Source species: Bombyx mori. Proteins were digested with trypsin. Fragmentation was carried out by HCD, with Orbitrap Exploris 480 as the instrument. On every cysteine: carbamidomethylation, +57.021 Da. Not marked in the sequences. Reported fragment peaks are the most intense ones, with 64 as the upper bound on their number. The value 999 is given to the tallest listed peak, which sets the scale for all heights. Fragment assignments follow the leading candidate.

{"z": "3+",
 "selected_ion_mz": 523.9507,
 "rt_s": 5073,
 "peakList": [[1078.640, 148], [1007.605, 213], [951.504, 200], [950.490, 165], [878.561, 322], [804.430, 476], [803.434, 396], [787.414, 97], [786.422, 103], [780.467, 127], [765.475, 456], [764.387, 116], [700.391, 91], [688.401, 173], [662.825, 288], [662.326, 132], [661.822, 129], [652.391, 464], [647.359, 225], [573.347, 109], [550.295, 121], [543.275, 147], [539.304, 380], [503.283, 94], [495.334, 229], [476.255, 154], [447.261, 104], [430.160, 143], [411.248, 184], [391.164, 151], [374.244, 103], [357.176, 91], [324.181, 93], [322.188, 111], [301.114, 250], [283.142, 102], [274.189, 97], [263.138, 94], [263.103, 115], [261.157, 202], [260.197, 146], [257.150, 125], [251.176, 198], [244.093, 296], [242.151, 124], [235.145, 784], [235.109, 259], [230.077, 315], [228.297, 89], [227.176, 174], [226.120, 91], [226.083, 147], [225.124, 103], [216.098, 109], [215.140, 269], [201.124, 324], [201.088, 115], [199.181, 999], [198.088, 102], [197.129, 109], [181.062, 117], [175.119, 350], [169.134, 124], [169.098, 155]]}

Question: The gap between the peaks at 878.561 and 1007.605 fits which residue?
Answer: The gap is 129.044, which matches glutamate (E), residue mass 129.043.

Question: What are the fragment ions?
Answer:
y(1) 175.119
y(2) 274.189
y(3) 411.248
y(4) 539.304
y(5) 652.391
y(6) 765.475
y(7) 878.561
y(8) 1007.605
y(9) 1078.640
b(2) 263.138
a(2) 235.145
NDA internal 301.114
NDAE internal 430.160

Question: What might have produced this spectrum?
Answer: YVNDAELLLQHVR
Certainty: high, 99%

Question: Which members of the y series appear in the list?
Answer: y1, y2, y3, y4, y5, y6, y7, y8 and y9.

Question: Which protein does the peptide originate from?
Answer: PRA1 family protein (A0A8R2ALB3), residues 25 to 37 (other genes whose proteins hold it: 1).